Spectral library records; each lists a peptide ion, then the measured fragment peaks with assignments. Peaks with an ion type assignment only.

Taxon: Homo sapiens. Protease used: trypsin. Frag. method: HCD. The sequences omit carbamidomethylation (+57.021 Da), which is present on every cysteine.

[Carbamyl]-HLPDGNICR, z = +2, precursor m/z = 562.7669
110.072 [1.000] Imm-H,
112.087 [0.052] Imm-R-NH3,
153.077 [0.495] a1,
158.093 [0.047] y1-NH3,
175.119 [0.294] y1,
181.072 [0.808] b1,
294.156 [0.175] b2,
318.122 [0.068] y2-NH3,
384.152 [0.092] int. PDGN,
619.298 [0.392] y5,
734.322 [0.106] y6,
831.378 [0.517] y7
Confidence: 99%